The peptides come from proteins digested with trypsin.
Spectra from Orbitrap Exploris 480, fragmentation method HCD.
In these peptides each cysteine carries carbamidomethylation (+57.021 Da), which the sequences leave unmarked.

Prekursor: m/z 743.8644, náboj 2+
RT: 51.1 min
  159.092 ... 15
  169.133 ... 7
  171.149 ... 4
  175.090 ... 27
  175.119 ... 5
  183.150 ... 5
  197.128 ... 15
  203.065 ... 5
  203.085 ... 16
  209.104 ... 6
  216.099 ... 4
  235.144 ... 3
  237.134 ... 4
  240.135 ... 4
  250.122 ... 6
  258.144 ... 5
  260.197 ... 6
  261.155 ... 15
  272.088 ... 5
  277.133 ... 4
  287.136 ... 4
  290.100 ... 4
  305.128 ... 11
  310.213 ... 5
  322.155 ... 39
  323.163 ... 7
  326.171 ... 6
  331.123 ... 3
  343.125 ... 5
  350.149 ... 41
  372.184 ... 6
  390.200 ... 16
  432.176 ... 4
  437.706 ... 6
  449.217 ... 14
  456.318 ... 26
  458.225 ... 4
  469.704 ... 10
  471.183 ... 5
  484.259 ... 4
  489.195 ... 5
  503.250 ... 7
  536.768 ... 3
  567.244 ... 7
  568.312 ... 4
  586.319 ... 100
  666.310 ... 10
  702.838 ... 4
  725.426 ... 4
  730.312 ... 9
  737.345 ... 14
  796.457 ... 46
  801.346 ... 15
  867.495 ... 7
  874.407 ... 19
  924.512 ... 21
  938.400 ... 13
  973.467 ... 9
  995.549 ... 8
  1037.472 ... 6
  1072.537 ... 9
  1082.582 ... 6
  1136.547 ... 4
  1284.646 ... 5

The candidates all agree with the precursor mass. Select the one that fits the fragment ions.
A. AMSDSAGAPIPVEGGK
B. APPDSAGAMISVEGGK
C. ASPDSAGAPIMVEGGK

Choice A (AMSDSAGAPIPVEGGK). Counting the matched b and y ions gives 10 for A, 2 for B and 2 for C.

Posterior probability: 99%
Fragment matches: 175.09: a2, 203.09: b2, 216.10: internal-SAG, 261.16: y3, 272.09: internal-SDS-18, 287.14: internal-SAGA, 290.10: internal-SDS, 310.21: internal-IPV, 326.17: internal-PVE, 331.12: internal-DSAG, 372.18: y4-18, 390.20: y4, 568.31: y6-18, 586.32: y6, 796.46: y8, 867.50: y9, 924.51: y10, 995.55: y11, 1082.58: y12, 1284.65: y14